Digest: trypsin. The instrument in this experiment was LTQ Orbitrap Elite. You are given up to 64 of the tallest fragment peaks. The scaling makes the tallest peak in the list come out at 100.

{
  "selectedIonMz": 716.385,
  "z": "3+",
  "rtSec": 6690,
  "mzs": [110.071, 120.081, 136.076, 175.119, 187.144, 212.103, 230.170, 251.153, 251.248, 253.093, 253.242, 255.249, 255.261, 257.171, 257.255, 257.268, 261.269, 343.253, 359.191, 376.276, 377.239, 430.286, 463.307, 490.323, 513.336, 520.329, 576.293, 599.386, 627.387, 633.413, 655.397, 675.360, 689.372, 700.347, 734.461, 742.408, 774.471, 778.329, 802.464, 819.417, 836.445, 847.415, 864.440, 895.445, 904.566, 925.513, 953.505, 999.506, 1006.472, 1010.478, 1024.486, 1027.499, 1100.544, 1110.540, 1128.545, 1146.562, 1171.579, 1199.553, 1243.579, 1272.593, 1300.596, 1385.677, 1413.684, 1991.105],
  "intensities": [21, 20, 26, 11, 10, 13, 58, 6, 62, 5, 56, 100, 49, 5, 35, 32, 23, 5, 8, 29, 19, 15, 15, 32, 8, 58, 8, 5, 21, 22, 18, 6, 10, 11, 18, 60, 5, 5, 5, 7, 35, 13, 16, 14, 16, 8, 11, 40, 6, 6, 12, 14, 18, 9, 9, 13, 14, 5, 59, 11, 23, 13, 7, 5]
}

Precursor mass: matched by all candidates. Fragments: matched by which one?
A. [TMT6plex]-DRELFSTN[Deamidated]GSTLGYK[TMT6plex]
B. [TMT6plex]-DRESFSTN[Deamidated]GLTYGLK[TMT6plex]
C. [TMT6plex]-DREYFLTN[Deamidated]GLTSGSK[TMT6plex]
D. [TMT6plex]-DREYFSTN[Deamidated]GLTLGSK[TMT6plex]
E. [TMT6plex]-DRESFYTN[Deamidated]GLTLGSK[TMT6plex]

Option E, [TMT6plex]-DRESFYTN[Deamidated]GLTLGSK[TMT6plex]. The matched b and y ions number 2 for A, 4 for B, 4 for C, 12 for D and 14 for E.

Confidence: very strong, 99%
Ions assigned:
120.081 → F immonium
136.076 → Y immonium
230.170 → whole tag
251.153 → b2^2
359.191 → b4^2
376.276 → y1
463.307 → y2
520.329 → y3
633.413 → y4
700.347 → b4-NH3
734.461 → y5
836.445 → a5
847.415 → b5-NH3
864.440 → b5
904.566 → y7
999.506 → a6
1010.478 → b6-NH3
1027.499 → b6
1110.540 → b7-H2O
1128.545 → b7
1243.579 → b8
1300.596 → b9
1413.684 → b10